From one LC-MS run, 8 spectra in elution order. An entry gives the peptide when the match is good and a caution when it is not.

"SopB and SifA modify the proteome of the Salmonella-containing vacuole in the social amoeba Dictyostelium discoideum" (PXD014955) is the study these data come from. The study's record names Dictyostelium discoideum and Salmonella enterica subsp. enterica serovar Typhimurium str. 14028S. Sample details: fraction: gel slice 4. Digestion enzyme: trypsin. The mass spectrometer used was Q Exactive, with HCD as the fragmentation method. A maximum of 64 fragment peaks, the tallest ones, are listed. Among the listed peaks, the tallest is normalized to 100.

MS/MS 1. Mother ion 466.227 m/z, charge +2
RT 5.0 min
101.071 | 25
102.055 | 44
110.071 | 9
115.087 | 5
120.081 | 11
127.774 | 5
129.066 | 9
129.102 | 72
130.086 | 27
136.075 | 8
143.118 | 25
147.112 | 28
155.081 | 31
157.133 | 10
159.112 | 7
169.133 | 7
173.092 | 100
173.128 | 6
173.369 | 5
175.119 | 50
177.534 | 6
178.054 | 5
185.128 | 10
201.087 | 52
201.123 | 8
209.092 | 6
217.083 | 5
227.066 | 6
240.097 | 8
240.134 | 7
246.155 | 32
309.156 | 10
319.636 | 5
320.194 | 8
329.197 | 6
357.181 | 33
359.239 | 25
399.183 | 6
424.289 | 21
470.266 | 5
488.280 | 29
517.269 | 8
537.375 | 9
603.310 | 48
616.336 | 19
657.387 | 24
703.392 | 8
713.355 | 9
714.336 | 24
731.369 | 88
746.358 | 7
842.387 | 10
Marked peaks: y1 at 175.119 | y2 at 246.155 | y3 at 359.239 | y4 at 488.280 | y5 at 603.310 | y6 at 731.369 | b2 at 201.087 | y6-18 at 713.355 | y6-17 at 714.336 | y6-18^2+ at 357.181 | a2 at 173.092 | int(LA-28) at 157.133 | int(LA) at 185.128 | Q immonium at 101.071 | E immonium at 102.055
Sequences that fit:
- AEQDELAR (confident, 98%)

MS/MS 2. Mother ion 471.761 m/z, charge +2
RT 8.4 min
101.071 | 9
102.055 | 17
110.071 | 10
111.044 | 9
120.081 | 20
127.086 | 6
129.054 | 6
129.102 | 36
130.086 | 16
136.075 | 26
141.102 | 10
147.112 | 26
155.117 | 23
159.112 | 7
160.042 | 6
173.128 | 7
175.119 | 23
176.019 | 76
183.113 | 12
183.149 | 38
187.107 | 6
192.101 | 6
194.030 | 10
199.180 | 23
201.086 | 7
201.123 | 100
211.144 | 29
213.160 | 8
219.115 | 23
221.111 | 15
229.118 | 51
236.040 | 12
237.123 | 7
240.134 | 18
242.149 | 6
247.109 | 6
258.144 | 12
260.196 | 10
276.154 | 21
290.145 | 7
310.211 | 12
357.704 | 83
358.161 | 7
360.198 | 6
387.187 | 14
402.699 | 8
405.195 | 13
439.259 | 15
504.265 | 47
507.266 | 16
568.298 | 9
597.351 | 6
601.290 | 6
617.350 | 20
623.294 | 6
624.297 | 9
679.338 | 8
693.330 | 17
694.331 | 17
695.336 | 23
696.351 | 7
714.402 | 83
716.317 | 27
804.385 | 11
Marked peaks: y1 at 147.112 | y2 at 276.154 | y3 at 405.195 | y4 at 504.265 | y5 at 617.350 | y6 at 714.402 | y6^2+ at 357.704 | b2 at 229.118 | y1-18 at 129.102 | y1-17 at 130.086 | y2-18 at 258.144 | y3-18 at 387.187 | a2 at 201.123 | int(PI-28) at 183.149 | int(PI) at 211.144 | int(IV) at 213.160 | int(PIV) at 310.211 | int(VEE) at 358.161 | int(PIVEE) at 568.298 | E immonium at 102.055
Sequences that fit:
- VEPIVEEK (probable, 95%)

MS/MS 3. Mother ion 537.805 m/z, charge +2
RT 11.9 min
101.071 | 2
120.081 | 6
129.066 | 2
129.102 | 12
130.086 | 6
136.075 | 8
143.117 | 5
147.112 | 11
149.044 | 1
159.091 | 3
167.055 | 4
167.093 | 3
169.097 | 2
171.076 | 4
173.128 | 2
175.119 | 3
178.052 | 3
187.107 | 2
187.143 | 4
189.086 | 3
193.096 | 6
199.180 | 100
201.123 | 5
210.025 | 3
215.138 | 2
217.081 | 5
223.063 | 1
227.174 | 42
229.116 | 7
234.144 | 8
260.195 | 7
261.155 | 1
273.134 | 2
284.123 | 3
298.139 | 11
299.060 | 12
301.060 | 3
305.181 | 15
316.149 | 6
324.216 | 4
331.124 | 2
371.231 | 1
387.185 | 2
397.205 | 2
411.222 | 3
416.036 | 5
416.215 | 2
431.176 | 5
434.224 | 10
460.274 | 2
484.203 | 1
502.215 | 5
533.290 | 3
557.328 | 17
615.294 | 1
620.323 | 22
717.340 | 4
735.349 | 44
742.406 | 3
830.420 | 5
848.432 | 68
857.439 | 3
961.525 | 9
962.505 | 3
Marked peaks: y1 at 147.112 | y2 at 234.144 | y3 at 305.181 | y4 at 434.224 | y5 at 533.290 | y6 at 620.323 | y7 at 735.349 | y8 at 848.432 | y9 at 961.525 | b2 at 227.174 | y1-18 at 129.102 | y1-17 at 130.086 | y4-18 at 416.215 | y7-18 at 717.340 | y8-18 at 830.420 | a2 at 199.180 | int(SV-18) at 169.097 | int(SV) at 187.107 | int(ID-28) at 201.123 | int(ID) at 229.116 | int(IDS-18) at 298.139 | int(IDS) at 316.149 | int(SVEA) at 387.185 | int(DSVE) at 431.176
Sequences that fit:
- LLIDSVEASK (confident, 99%)

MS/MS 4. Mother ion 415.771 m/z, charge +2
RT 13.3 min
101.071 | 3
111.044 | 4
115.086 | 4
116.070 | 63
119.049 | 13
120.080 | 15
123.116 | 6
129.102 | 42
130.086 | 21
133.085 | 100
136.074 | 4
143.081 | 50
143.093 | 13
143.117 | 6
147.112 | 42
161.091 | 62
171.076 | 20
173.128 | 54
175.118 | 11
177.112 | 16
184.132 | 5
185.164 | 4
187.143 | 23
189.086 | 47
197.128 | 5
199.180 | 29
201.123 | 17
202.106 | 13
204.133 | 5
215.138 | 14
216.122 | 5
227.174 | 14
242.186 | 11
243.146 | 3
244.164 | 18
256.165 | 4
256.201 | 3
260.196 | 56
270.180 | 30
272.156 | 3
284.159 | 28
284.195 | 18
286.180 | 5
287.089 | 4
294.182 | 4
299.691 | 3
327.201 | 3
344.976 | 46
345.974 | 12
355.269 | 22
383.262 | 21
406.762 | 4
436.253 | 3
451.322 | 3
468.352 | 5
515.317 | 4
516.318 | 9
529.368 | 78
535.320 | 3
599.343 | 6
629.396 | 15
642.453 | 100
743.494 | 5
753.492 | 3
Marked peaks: y1 at 147.112 | y2 at 260.196 | y5 at 529.368 | y6 at 642.453 | y7 at 743.494 | b2 at 189.086 | y1-18 at 129.102 | y1-17 at 130.086 | y2-18 at 242.186 | b2-18 at 171.076 | b3-18 at 284.159 | a2 at 161.091 | parent-18^2+ at 406.762 | int(LGV) at 270.180 | int(LLG) at 284.195 | int(LLGV) at 383.262
Sequences that fit:
- STLLGVLK (probable, 90%)

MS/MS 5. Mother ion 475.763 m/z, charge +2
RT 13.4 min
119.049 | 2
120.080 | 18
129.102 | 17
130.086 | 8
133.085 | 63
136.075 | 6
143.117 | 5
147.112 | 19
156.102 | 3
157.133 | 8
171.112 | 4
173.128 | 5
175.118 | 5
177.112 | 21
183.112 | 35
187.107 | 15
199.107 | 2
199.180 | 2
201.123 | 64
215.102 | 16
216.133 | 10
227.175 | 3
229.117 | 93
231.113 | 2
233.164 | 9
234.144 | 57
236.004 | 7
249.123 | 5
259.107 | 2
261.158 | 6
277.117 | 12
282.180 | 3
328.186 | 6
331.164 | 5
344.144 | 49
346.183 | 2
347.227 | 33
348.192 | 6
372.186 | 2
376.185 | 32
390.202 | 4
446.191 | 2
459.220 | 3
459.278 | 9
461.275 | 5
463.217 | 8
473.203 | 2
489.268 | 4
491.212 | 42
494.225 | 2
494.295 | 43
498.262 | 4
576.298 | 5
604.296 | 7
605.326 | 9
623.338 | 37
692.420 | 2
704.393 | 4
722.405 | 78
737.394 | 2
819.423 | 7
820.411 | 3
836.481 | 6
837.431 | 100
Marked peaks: y1 at 147.112 | y2 at 234.144 | y3 at 347.227 | y4 at 494.295 | y5 at 623.338 | y6 at 722.405 | y7 at 837.431 | b2 at 229.117 | b3 at 328.186 | b5 at 604.296 | y1-18 at 129.102 | y1-17 at 130.086 | y2-18 at 216.133 | y5-18 at 605.326 | y6-18 at 704.393 | y7-18 at 819.423 | y7-17 at 820.411 | a2 at 201.123 | a5 at 576.298 | int(DV-28) at 187.107 | int(DV) at 215.102 | int(FI-28) at 233.164 | int(EF-28) at 249.123 | int(EF-18) at 259.107 | int(FI) at 261.158 | int(EF) at 277.117 | int(DVE) at 344.144 | int(FIS) at 348.192 | int(VEF) at 376.185 | int(EFI) at 390.202 | int(VEFI) at 489.268 | int(DVEF) at 491.212 | F immonium at 120.080
Sequences that fit:
- IDVEFISK (confident, 99%)

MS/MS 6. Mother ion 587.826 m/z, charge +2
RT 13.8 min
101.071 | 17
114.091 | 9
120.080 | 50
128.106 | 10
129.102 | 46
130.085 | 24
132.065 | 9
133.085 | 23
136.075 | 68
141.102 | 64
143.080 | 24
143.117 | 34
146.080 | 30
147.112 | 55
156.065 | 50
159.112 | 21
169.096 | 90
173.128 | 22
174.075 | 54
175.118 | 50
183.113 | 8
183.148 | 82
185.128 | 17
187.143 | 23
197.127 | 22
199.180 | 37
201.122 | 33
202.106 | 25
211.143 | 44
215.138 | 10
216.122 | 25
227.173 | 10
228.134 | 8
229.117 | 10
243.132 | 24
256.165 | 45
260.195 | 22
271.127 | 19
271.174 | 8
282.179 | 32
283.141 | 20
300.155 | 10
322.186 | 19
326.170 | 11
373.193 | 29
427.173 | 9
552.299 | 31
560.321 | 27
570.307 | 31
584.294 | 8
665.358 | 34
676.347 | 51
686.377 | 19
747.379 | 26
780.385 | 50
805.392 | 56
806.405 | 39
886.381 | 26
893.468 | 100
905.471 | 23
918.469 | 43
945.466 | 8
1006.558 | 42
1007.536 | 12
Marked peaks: y1 at 147.112 | y5 at 665.358 | y6 at 780.385 | y7 at 893.468 | y8 at 1006.558 | b2 at 169.096 | b3 at 282.179 | y1-18 at 129.102 | y1-17 at 130.085 | a2 at 141.102 | Q immonium at 101.071 | Y immonium at 136.075
Sequences that fit:
- APILDINQYK (probable, 95%)

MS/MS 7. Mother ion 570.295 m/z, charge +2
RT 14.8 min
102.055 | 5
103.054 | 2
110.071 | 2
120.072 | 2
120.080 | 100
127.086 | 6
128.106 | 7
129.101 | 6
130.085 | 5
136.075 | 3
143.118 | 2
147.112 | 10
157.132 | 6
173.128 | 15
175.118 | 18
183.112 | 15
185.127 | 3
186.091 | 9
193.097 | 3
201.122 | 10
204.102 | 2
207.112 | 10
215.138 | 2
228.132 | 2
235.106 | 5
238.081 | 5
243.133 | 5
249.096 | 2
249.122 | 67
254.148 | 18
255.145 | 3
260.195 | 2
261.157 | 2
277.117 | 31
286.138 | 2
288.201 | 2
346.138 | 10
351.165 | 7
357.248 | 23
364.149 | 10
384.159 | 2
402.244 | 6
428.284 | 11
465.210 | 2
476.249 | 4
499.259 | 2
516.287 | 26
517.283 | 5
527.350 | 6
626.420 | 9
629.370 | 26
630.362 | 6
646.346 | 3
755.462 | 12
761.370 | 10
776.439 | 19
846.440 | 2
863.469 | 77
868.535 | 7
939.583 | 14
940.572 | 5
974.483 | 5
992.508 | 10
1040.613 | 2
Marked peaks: none
Sequences that fit: no peptide assigned

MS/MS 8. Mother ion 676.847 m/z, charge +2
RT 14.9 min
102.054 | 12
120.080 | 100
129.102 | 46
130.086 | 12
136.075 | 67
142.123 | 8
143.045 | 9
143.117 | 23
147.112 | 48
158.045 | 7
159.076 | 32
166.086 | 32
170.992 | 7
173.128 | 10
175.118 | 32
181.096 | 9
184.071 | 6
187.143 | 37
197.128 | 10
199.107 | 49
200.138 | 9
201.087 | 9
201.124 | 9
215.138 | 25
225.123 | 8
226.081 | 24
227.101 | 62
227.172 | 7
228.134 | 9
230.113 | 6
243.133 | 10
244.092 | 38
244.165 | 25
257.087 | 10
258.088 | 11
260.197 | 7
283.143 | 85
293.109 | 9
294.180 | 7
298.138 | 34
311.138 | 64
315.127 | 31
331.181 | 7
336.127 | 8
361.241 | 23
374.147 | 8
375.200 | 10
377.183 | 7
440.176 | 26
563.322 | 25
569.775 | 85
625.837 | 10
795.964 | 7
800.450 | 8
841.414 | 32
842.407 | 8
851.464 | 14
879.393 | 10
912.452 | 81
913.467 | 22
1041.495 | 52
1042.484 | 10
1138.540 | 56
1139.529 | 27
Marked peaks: y1 at 175.118 | y4 at 563.322 | y6 at 841.414 | y7 at 912.452 | y8 at 1041.495 | y9 at 1138.540 | y9^2+ at 569.775 | b2 at 215.138 | b2-18 at 197.128 | b3-18 at 294.180 | a2 at 187.143 | int(PEA) at 298.138 | E immonium at 102.054 | F immonium at 120.080 | Y immonium at 136.075
Sequences that fit:
- ITPEAYDQFIR (confident, 99%)